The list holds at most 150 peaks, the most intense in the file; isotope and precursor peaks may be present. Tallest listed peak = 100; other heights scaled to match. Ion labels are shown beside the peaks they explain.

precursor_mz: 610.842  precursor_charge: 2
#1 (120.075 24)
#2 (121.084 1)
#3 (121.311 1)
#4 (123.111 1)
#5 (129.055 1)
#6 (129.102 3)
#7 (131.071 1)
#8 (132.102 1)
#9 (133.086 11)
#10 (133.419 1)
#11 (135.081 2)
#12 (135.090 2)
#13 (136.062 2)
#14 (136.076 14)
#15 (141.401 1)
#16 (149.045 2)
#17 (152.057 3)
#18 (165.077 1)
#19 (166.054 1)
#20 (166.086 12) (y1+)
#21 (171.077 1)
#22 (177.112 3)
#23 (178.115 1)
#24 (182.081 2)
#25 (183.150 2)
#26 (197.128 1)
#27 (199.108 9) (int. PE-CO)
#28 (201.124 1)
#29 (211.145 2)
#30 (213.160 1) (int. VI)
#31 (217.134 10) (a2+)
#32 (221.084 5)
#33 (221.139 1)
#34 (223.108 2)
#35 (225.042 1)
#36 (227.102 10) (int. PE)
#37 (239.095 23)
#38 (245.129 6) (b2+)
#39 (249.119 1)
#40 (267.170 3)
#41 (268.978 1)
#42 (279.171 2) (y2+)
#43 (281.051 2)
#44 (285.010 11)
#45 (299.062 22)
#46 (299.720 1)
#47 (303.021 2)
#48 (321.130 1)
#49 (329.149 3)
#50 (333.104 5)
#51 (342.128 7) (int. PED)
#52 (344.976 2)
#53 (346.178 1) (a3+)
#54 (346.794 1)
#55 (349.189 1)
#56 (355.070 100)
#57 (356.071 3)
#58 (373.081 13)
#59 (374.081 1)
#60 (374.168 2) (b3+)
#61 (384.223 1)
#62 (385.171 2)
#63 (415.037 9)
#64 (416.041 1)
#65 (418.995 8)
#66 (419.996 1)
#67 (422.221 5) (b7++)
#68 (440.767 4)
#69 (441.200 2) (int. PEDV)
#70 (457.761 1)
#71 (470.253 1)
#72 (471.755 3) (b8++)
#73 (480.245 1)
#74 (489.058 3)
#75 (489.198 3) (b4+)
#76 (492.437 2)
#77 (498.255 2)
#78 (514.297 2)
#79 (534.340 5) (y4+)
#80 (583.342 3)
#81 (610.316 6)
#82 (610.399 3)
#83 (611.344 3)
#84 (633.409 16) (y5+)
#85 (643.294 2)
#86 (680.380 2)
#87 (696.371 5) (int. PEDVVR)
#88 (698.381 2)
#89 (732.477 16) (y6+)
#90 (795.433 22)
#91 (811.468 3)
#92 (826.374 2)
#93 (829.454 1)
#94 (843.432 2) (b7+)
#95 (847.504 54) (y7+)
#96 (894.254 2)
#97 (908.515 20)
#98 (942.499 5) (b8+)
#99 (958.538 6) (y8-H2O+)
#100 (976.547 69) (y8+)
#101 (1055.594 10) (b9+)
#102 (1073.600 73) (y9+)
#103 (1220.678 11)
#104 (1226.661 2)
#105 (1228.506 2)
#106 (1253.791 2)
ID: FPEDVVRVIF
Confidence: confident, 99%
Chemical formula: C59H89N13O15 | Intensity explained: 45% | Protein: FYVE, RhoGEF and PH domain-containing protein 2 (FGD2, Q7Z6J4) | Residues: 142-151 | Protein's organism: Homo sapiens | Measured neutral mass: 1219.669 Da

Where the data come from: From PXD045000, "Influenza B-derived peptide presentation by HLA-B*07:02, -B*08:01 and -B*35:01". Sample from Homo sapiens. The study identifies influenza B virus peptides presented by HLA-B*07:02, -B*08:01 and -B*35:01, using C1R B-lymphoblastoid cells transfected with each allele, infected with influenza B or left uninfected, and profiling HLA class I immunopeptidomes. This deposit holds the uninfected C1R.B*07:02 and C1R.B*35:01 samples, each split into 9 peptide fraction pools. Sample conditions: strain: C1R.B*35:01; material: B-lymphoblastoid cells; genotype: transfected with HLA-B*35:01; treatment: uninfected; extract: HLA class I peptides immunopurified with W6/32 antibody; fraction: pool 2. No protease digestion was performed before the peptides were measured. Acquisition was done on Q Exactive.